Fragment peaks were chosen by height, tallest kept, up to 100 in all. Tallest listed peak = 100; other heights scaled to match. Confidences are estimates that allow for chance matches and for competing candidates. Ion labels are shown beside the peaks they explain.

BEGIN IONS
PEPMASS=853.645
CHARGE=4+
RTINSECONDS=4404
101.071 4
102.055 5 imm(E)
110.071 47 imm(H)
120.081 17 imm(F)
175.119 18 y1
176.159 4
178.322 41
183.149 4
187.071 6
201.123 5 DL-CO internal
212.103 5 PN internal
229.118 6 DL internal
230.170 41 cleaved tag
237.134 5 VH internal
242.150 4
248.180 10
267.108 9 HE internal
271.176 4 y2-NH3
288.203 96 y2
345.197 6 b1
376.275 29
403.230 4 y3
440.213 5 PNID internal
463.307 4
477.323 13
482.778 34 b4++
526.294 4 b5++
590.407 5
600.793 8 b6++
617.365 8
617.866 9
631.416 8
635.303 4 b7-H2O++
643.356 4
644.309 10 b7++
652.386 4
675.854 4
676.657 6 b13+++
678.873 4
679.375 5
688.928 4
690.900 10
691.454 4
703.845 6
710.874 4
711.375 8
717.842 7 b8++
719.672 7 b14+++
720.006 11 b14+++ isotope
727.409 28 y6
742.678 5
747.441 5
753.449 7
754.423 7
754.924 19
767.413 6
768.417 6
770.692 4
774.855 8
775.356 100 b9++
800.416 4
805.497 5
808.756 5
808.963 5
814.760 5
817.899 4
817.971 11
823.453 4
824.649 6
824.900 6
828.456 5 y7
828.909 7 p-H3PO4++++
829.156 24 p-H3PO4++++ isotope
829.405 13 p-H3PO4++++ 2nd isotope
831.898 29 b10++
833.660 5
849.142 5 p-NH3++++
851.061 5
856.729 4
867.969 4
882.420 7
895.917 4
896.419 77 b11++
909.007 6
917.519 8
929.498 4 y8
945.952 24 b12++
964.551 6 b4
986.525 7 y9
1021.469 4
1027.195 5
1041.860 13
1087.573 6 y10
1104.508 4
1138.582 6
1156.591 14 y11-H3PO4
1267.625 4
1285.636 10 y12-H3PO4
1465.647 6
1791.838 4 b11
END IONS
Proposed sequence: [TMT6plex]-DK[TMT6plex]FDSC[Methylthio]SFDLEVHES[Phospho]TGTTPNIDIR isolated at M+1 (0.95)
Elemental formula: C137[13C]8H227N34[15N]2O52PS2; Calculated monoisotopic mass: 3409.5613 Da; Explained intensity: 64%; Backbone bonds with an ion: 20 of 24; From protein: Myosin-binding protein C, slow-type (Mybpc1, A0A571BEN1); Organism: Mus musculus; Residues the ladder does not order: K2-D4, P20-I22

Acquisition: The origin of the sample is Mus musculus. The sample: strain: C57BL/6J; material: quadriceps muscle; extract: TiO2 phosphopeptide enrichment (acetyl-lysine flow-through); sex: female; mixed groups: young, aged, aged + Corylin, pooled reference. Proteolysis: trypsin. Recorded on Orbitrap Fusion Lumos.